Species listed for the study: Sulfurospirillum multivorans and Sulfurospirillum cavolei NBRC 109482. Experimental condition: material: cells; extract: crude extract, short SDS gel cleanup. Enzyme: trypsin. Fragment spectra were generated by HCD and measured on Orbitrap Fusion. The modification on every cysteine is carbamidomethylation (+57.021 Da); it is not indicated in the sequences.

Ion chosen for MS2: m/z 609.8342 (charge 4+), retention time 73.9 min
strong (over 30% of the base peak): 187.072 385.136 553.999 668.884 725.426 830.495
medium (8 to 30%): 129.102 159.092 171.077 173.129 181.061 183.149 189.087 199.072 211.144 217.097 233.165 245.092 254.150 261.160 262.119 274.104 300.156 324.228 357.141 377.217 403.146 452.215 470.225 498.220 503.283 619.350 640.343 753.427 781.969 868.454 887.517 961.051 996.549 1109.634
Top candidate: ESGEIFNPLLVQLKDIHDQIK
Chance of being right: 99%
Modified residues: none | Formula: C110H178N28O34 | Calculated monoisotopic mass: 2435.3060 Da | Precursor mass error: +0.7 ppm | Share of listed intensity explained: 85% | Source protein: Methyl-accepting chemotaxis protein (SMUL_0810, A0AA86DXJ5) | Protein positions: 151-171 | Species: Sulfurospirillum multivorans | Observed mass: 2435.308 Da
Assignments:
| m/z | ion |
|---|---|
| 129.102 | y1-H2O |
| 183.149 | int. PL-CO |
| 187.072 | int. GE |
| 189.087 | a2 |
| 199.072 | b2-H2O |
| 211.144 | int. PL |
| 233.165 | int. IF-CO |
| 261.160 | int. IF |
| 262.119 | int. FN |
| 274.104 | b3 |
| 300.156 | int. GEI |
| 324.228 | int. PLL |
| 377.217 | y6++ |
| 385.136 | b4-H2O |
| 403.146 | b4 |
| 498.220 | b5-H2O |
| 503.283 | y4 |
| 553.999 | y14+++ |
| 619.350 | y10++ |
| 640.343 | y5 |
| 668.884 | y11++ |
| 725.426 | y12++ |
| 753.427 | y6 |
| 781.969 | y13++ |
| 830.495 | y14++ |
| 868.454 | y7 |
| 887.517 | y15++ |
| 961.051 | y16++ |
| 996.549 | y8 |
| 1109.634 | y9 |